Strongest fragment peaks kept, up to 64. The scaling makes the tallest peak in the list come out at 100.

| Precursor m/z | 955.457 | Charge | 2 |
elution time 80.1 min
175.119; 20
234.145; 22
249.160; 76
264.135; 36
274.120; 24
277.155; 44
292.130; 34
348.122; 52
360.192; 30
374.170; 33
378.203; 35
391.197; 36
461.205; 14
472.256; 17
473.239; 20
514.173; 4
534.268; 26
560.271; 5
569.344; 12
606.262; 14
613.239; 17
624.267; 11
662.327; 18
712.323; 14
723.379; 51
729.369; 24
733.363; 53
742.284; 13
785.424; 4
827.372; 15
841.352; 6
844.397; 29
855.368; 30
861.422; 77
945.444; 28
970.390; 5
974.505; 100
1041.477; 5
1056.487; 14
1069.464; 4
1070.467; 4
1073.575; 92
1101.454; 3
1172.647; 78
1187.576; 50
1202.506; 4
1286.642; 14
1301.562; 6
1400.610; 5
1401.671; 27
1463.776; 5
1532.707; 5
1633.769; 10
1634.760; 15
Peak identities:
ion	m/z
y2	234.145
a2	249.160
b2	277.155
internal-TMD	348.122
b3-H2O	360.192
b3	378.203
internal-LTMD	461.205
internal-TDC[+57.0215]H	514.173
y5	569.344
b5-H2O	606.262
b5	624.267
y6	729.369
y7-NH3	827.372
y7	844.397
y8	945.444
y9-H2O	1056.487
y10	1187.576
y11	1286.642
y12	1401.671
y13	1532.707
y14	1633.769
y14 M+1	1634.760
Interpretation: YLTMDVLETDC[+57.0215]HVVSK
Match probability: 0.99
Mods: carbamidomethylation on C11
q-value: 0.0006
Protein match: Fetuin B (fetub, A0A1S3KK24)
Location: 76-91
Observed mass: 1908.899 Da
Termini: one end was not made by the enzyme

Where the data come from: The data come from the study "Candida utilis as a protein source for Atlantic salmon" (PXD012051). Sample: Salmo salar. Experimental condition: material: blood plasma. The proteins were cleaved with trypsin. The mass spectrometer was Q Exactive.